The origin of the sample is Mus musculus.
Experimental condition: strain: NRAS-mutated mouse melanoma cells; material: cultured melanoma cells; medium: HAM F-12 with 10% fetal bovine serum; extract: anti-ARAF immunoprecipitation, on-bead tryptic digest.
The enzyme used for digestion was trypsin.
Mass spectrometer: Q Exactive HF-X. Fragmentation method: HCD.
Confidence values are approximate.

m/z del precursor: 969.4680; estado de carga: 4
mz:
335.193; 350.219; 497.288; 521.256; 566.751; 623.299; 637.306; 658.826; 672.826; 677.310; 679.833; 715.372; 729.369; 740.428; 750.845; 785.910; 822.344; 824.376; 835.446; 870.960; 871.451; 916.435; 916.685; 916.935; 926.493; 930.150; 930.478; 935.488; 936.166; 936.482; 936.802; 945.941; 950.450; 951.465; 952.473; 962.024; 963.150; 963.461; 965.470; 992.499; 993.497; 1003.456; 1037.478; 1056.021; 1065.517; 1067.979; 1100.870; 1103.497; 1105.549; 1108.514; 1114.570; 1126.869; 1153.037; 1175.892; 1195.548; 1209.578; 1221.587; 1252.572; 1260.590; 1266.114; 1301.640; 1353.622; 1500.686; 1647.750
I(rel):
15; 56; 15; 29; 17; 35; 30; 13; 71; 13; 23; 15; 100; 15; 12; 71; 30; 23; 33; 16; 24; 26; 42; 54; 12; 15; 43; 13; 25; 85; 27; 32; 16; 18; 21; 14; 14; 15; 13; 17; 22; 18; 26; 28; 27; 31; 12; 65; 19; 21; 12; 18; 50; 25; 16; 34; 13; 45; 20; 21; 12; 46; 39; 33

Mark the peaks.
335.19 [y3 +STK]; 521.26 [y5 +GE]; 822.34 [y8 +GED]; 950.45 [y9 +K]; 1037.48 [y10 +S]; 1108.51 [y11 +A]; 1195.55 [y12 +S]; 1252.57 [y13 +G]; 1353.62 [y14 +T]; 677.31 [y14^2+]; 1500.69 [y15 +F]; 750.85 [y15^2+]; 1647.75 [y16 +F]; 824.38 [y16^2+]; 945.94 [y19^2+ +GSV]; 1003.46 [y20^2+ +D]; 1067.98 [y21^2+ +E]; 1103.50 [y22^2+ +A]; 1153.04 [y23^2+ +V]; 1209.58 [y24^2+ +L]; 1266.11 [y25^2+ +L]; 1301.64 [y26^2+ +A]; 1126.87 [y34^3+]; 1175.89 [y35^3+ +F]; 1221.59 [y36^3+ +H]; 916.44 [y36^4+]; 350.22 [b3 +IVH]; 497.29 [b4 +F]; 992.50 [b9]; 637.31 [b12^2+ +GSH]; 672.83 [b13^2+ +A]; 729.37 [b14^2+ +L]; 785.91 [b15^2+ +L]; 835.45 [b16^2+ +V]; 870.96 [b17^2+ +A]; 935.49 [b18^2+ +E]; 1114.57 [b22^2+]; 926.49 [b18-H2O^2+]; 1056.02 [b21-H2O^2+]; 1105.55 [b22-H2O^2+]; 916.69 [y36^4+ isotope]; 916.94 [y36^4+ 2nd isotope]

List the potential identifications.
1. IVHFSVGHDGSHALLVAEDGSVFFTGSASKGEDGESTK [99%]